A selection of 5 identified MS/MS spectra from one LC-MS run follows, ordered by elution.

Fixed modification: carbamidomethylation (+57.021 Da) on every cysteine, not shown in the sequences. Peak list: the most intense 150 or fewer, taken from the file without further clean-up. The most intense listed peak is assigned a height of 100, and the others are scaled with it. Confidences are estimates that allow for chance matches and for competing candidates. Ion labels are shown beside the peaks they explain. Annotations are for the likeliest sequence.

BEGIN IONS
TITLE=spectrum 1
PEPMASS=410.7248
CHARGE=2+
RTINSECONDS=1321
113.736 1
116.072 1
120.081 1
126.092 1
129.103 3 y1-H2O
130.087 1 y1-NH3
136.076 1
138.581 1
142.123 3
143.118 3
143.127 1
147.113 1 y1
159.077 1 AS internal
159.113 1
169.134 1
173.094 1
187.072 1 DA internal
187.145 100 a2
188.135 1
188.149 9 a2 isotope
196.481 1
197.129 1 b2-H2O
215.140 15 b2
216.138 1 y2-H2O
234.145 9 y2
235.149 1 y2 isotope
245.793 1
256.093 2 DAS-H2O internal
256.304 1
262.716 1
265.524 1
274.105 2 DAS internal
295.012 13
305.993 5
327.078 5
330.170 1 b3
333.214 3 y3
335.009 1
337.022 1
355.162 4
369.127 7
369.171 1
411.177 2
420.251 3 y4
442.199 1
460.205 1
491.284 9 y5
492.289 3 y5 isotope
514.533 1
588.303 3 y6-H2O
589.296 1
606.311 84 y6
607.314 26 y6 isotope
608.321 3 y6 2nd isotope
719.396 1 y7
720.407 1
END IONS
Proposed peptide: TIDASVSK - confident

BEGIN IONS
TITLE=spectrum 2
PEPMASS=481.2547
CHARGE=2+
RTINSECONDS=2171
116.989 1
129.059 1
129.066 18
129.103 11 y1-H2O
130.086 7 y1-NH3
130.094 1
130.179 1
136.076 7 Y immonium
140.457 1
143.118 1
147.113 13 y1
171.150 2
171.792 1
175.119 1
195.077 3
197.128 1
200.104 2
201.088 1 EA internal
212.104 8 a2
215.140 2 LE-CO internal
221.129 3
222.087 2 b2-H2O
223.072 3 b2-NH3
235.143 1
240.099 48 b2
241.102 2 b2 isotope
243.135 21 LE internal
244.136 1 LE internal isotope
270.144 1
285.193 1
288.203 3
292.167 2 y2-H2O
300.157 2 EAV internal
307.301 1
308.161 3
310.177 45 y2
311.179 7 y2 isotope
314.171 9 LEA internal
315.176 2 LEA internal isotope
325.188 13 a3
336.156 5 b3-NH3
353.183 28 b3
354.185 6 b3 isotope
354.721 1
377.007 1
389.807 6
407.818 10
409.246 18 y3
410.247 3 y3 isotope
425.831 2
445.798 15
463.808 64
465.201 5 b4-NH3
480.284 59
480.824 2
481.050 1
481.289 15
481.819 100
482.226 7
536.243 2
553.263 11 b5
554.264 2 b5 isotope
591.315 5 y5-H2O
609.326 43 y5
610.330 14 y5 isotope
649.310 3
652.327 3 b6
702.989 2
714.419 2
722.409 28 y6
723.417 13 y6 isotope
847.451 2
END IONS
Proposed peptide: [Gln->pyro-Glu]-QQLEAVYK - confident

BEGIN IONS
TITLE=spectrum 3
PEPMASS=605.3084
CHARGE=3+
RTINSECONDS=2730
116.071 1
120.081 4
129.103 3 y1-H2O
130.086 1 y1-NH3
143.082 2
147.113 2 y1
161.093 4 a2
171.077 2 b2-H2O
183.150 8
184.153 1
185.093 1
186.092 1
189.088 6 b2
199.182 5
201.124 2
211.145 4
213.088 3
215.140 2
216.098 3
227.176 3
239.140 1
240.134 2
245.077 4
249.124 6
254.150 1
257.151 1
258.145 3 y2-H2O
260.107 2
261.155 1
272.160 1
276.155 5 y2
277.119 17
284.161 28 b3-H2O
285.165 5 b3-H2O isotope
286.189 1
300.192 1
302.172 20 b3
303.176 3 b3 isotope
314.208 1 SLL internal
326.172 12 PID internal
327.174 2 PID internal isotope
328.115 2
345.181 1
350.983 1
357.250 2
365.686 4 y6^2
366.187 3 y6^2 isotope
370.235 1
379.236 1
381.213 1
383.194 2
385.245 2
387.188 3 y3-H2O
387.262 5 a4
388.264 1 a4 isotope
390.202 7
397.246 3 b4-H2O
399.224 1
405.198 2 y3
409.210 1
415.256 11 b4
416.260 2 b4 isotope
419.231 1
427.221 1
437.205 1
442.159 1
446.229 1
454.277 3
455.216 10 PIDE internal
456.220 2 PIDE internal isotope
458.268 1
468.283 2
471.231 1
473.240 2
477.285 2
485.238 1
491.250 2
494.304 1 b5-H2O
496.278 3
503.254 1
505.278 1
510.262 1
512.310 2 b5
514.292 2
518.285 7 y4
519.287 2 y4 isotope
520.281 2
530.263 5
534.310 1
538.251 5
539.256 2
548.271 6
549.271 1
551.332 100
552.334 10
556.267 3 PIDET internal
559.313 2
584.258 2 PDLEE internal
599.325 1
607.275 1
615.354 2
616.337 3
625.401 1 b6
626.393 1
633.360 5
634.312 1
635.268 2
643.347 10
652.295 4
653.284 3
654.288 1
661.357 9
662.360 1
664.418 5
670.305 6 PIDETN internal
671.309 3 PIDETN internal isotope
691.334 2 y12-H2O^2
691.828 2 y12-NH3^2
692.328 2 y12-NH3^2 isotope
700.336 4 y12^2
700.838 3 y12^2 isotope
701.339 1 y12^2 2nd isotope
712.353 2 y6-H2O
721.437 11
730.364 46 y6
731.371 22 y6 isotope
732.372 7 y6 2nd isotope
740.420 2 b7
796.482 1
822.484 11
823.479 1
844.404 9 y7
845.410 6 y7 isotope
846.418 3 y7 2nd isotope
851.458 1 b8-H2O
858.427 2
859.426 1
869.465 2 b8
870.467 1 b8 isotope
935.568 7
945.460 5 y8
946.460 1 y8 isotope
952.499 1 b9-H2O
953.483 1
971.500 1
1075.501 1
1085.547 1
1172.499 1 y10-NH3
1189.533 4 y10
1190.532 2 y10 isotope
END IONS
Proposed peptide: TSLLPIDETNPDLEEK - confident

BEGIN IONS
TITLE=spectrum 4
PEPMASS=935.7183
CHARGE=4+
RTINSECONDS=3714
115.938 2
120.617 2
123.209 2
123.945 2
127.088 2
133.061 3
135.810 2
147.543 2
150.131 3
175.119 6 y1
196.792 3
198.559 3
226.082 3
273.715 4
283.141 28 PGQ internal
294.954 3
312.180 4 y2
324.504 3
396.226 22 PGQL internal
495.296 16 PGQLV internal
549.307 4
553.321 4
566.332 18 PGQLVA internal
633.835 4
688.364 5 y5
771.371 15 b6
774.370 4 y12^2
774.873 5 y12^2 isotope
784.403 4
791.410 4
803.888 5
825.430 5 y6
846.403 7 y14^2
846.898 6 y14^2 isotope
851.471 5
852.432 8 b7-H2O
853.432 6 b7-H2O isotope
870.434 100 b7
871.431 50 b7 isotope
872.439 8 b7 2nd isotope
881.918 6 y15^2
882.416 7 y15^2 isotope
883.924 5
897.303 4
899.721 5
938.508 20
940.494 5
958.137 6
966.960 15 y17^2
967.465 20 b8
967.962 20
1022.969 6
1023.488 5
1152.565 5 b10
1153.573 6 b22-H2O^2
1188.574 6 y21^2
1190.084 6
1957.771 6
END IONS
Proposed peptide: EREDQLVPGQLVAMLQGIASGMNYLSNHNYVHR - fairly confident

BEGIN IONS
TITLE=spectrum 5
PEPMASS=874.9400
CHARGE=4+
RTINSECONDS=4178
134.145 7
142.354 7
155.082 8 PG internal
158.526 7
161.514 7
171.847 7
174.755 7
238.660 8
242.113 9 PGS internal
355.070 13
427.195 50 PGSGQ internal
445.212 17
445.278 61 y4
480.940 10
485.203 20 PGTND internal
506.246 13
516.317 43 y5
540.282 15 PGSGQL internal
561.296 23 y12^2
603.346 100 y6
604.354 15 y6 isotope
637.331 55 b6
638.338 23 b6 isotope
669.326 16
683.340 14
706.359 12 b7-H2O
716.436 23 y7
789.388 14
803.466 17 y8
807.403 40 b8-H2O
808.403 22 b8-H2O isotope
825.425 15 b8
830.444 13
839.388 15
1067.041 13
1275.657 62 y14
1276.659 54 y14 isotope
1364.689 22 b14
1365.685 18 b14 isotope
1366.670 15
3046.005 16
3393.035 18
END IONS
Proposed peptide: DVHTALSTPGSGQLPGTNDLASTPGSGSSSISAGLQK at M+1 - fairly confident

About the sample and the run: Material from Homo sapiens was analysed. Protein cleavage by trypsin. MS2 fragmentation method: HCD.